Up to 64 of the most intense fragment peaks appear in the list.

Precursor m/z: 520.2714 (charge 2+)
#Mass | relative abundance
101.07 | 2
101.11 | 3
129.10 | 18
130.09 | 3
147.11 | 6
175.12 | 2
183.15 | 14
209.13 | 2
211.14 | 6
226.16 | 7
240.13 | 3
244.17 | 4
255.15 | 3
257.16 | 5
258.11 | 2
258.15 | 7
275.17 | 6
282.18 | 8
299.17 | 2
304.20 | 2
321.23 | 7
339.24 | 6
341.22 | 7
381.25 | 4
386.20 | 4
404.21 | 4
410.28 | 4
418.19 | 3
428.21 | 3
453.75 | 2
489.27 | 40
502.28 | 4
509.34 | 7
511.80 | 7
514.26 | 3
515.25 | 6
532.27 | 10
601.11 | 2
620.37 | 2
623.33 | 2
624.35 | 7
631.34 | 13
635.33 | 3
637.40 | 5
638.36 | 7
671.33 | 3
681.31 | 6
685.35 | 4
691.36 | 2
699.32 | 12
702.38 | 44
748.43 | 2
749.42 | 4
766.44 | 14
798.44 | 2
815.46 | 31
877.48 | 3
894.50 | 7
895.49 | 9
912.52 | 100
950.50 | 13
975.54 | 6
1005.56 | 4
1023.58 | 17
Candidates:
1) M[Oxidation]NRPPSPPK | 90%
Modified residues: oxidation on M1
Formula: C44H74N14O13S
Theoretical neutral mass: 1038.5280 Da
Bonds covered: 4 of 8
Measured neutral mass: 1038.528 Da
Peak assignments: 129.10 y1-H2O+, 699.32 b6+, 341.22 y3+, 147.11 y1+, 681.31 b6-H2O+, 244.17 y2+, 635.33 b6-CH4SO+, 101.11 imm K, 130.09 y1-NH3+, 671.33 a6+, 418.19 b3+
Further peaks fit a co-eluting peptide: KPIAVQEQK [z=2] - 226.16 b2+, 275.17 y2+, 339.24 b3+, 404.21 y3+, 410.28 b4+, 532.27 y4+, 631.34 y5+, 637.40 b6+, 702.38 y6+, 815.46 y7+, 894.50 b8+, 912.52 y8+

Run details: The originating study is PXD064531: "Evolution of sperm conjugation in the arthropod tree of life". Recorded for this sample: organism: Cuerna striata; material: spermatostyles (pooled from several males); extract: SDS-PAGE gel slice, in-gel tryptic digest; fraction: gel slice 2. Digestion was done with trypsin. Data were collected on Orbitrap Fusion Lumos.